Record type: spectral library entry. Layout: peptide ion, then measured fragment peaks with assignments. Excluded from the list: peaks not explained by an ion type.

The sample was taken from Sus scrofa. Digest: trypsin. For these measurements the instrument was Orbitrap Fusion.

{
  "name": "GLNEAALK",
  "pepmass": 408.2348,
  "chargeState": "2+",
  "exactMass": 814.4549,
  "mass": [87.055, 102.055, 129.102, 130.086, 143.118, 147.113, 171.113, 260.197, 315.130, 331.234, 386.167, 402.271, 531.314, 628.331, 645.356],
  "abundance": [5, 10, 36, 22, 100, 45, 10, 15, 16, 11, 18, 16, 10, 9, 45],
  "ion": ["imm N", "imm E", "y(1)-H2O", "y(1)-NH3", "a(2)", "y(1)", "b(2)", "y(2)", "internal NEA", "y(3)", "internal NEAA", "y(4)", "y(5)", "y(6)-NH3", "y(6)"]
}
How sure: 99%

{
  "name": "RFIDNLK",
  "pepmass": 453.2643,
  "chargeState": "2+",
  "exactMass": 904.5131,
  "mass": [120.082, 129.103, 130.087, 147.114, 230.079, 260.199, 287.153, 304.179, 374.244, 389.270, 417.266, 444.757, 515.268, 532.294, 618.344, 629.312, 646.338, 731.428, 742.394, 759.423],
  "abundance": [6, 36, 34, 40, 3, 9, 4, 5, 7, 6, 13, 5, 11, 84, 5, 19, 100, 41, 3, 12],
  "ion": ["imm F", "y(1)-H2O", "y(1)-NH3", "y(1)", "internal DN", "y(2)", "b(2)-NH3", "b(2)", "y(3)", "a(3)", "b(3)", "p-NH3++", "b(4)-NH3", "b(4)", "a(5)", "b(5)-NH3", "b(5)", "a(6)", "b(6)-NH3", "b(6)"]
}
How sure: 99%

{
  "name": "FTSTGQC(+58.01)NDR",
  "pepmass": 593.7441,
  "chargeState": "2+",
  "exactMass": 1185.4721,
  "mass": [120.082, 161.094, 171.079, 175.121, 189.089, 221.131, 231.116, 249.126, 290.150, 318.149, 404.194, 417.169, 565.211, 676.241, 693.270, 733.267, 750.293, 851.341, 920.367, 938.373, 1039.420],
  "abundance": [52, 6, 6, 22, 9, 47, 19, 17, 5, 10, 5, 6, 22, 5, 15, 5, 66, 36, 6, 100, 17],
  "ion": ["imm F", "internal TS-CO", "internal TS-H2O", "y(1)", "internal TS", "a(2)", "b(2)-H2O", "b(2)", "y(2)", "b(3)-H2O", "y(3)", "y(7)-H2O++", "y(4)", "y(5)-NH3", "y(5)", "y(6)-NH3", "y(6)", "y(7)", "y(8)-H2O", "y(8)", "y(9)"]
}
How sure: 99%

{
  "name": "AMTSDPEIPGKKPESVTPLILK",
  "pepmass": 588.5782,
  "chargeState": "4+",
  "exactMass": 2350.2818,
  "mass": [175.090, 203.085, 227.103, 260.197, 283.177, 286.104, 304.116, 340.187, 342.130, 411.272, 488.182, 502.981, 540.676, 548.836, 583.420, 616.042, 616.375, 654.383, 654.717, 683.394, 684.467, 705.437, 714.277, 717.077, 717.411, 732.287, 753.967, 810.509, 870.566, 923.555, 981.067, 1096.661],
  "abundance": [28, 8, 16, 6, 8, 7, 5, 10, 7, 8, 4, 19, 4, 6, 9, 31, 42, 6, 11, 5, 5, 5, 17, 16, 29, 4, 100, 13, 5, 25, 7, 26],
  "ion": ["a(2)", "b(2)", "internal PE", "y(2)", "internal PGK", "internal TSD-H2O", "internal TSD", "internal PEI", "internal DPE", "internal PGKK", "b(5)-H2O", "y(14)+++", "y(15)+++", "y(10)++", "y(5)", "y(17)+++", "y(17)+++ M+1", "y(18)+++", "y(18)+++ M+1", "y(19)+++", "y(6)", "y(13)++", "b(7)-H2O", "y(20)+++", "y(20)+++ M+1", "b(7)", "y(14)++", "y(15)++", "y(8)", "y(17)++", "y(18)++", "y(10)"]
}
How sure: 99%

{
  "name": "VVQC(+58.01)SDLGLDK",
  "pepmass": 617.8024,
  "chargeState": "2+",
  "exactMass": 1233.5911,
  "mass": [129.102, 130.086, 147.113, 171.149, 199.144, 228.134, 262.086, 262.140, 290.081, 327.203, 375.225, 432.246, 488.217, 509.730, 518.736, 545.331, 559.756, 568.269, 660.357, 747.389, 908.403, 1018.452, 1019.437, 1036.461, 1135.529],
  "abundance": [3, 2, 6, 100, 35, 10, 3, 16, 4, 13, 6, 35, 2, 79, 20, 28, 3, 7, 13, 36, 93, 18, 62, 71, 9],
  "ion": ["y(1)-H2O", "y(1)-NH3", "y(1)", "a(2)", "b(2)", "internal VQ", "internal QC(+58.01)-CO", "y(2)", "internal QC(+58.01)", "b(3)", "y(3)", "y(4)", "b(4)", "y(9)-H2O++", "y(9)++", "y(5)", "y(10)-NH3++", "y(10)++", "y(6)", "y(7)", "y(8)", "y(9)-H2O", "y(9)-NH3", "y(9)", "y(10)"]
}
How sure: 99%